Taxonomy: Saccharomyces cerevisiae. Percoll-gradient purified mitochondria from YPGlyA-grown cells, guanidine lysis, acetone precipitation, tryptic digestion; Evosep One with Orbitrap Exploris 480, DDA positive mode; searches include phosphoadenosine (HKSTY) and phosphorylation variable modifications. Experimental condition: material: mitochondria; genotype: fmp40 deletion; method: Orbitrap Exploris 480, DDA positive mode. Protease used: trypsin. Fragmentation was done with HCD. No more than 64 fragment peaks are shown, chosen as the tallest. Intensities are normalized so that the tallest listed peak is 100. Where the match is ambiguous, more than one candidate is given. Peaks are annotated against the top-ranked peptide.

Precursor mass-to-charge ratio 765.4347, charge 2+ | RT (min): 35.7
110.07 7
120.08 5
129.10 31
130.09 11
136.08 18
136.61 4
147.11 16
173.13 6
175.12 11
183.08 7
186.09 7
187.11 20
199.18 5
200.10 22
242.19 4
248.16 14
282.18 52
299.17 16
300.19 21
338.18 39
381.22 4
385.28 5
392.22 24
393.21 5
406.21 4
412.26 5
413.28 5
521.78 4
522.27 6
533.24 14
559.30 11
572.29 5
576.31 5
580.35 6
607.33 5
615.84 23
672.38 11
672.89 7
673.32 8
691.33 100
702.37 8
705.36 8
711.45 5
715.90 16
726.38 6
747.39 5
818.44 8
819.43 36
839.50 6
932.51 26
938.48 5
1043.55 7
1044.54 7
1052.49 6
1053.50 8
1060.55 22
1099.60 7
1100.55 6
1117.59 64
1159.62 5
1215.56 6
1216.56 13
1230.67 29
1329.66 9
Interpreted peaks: 147.11 = y1 | 248.16 = y2 | 392.22 = y4 | 691.33 = y7 | 819.43 = y8 | 932.51 = y9 | 1060.55 = y10 | 1117.59 = y11 | 559.30 = y11^2 | 1230.67 = y12 | 615.84 = y12^2 | 672.38 = y13^2 | 715.90 = y14^2 | 187.11 = b2 | 300.19 = b3 | 413.28 = b4 | 711.45 = b7 | 129.10 = y1-H2O | 130.09 = y1-NH3 | 673.32 = y7-H2O | 1043.55 = y10-NH3 | 521.78 = y10-H2O^2 | 522.27 = y10-NH3^2 | 1100.55 = y11-NH3 | 607.33 = y12-NH3^2 | 282.18 = b3-H2O | 580.35 = b6-H2O | 186.09 = GQ internal | 242.19 = LK internal | 299.17 = LGQ internal
Assignment: VSILGQLKPSDGSTK (confident)
Modified residues: none
Chemical formula: C66H116N18O23
Calculated monoisotopic mass: 1528.8461 Da
Explained intensity: 68%
Protein: Large ribosomal subunit protein uL15m (MRPL10, P36520)
Position in protein: 58-72
Observed mass: 1528.855 Da